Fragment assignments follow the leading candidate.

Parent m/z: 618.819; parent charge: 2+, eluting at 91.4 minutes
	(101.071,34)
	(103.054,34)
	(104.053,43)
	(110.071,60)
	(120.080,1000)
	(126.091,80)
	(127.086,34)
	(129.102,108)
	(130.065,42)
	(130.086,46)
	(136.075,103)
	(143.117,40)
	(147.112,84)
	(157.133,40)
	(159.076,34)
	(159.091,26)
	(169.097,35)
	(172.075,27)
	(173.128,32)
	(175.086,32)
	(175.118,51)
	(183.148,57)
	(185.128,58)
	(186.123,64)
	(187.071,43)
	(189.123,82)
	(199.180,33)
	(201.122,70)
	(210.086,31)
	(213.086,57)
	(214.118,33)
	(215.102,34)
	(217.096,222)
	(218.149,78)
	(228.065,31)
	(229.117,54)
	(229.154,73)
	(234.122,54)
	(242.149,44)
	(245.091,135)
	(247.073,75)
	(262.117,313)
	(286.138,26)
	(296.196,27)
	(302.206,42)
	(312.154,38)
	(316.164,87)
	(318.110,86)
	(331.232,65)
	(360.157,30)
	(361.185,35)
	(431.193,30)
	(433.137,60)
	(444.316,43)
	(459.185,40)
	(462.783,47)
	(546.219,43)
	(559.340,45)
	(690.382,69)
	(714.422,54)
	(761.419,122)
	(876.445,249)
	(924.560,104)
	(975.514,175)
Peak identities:
| m/z | ion |
|---|---|
| 104.053 | immonium M |
| 120.080 | immonium F |
| 129.102 | y1-H2O |
| 130.086 | y1-NH3 |
| 147.112 | y1 |
| 157.133 | int(LA-CO) |
| 159.076 | int(DA-CO) |
| 185.128 | int(LA) |
| 186.123 | int(NV-CO) |
| 187.071 | int(DA) |
| 201.122 | y2-NH3 |
| 214.118 | int(NV) |
| 215.102 | int(VD) |
| 218.149 | y2 |
| 229.117 | int(DL) |
| 234.122 | a2 |
| 245.091 | b2-NH3 |
| 247.073 | int(MD) |
| 262.117 | b2 |
| 286.138 | int(VDA) |
| 318.110 | int(DAM) |
| 331.232 | y3 |
| 360.157 | int(MDL) |
| 361.185 | b3 |
| 431.193 | int(AMDL) |
| 433.137 | int(DAMD) |
| 444.316 | y4 |
| 459.185 | b4-NH3 |
| 559.340 | y5 |
| 690.382 | y6 |
| 761.419 | y7 |
| 876.445 | y8 |
| 975.514 | y9 |
Rank 1: FNVDAMDLLAK
Certainty: 99%
Other possibilities: none
Calculated monoisotopic mass: 1235.6220 Da
Intensity explained: 67%
Bond coverage: 9 of 10
Precursor neutral mass: 1235.623 Da
Residues whose order the peaks leave open: F1-N2

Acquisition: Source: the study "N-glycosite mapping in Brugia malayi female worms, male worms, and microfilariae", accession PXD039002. The analysed material came from Brugia malayi. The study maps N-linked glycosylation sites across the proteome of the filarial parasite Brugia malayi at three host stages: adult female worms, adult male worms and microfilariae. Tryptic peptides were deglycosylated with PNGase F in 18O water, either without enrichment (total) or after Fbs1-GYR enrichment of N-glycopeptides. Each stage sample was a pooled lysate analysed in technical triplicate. Experimental condition: material: microfilariae; time: microfilariae; treatment: PNGase F deglycosylation in 18O water; extract: total tryptic peptides (no enrichment). Protein digestion was performed with trypsin. Recorded with HCD fragmentation (instrument: Q Exactive).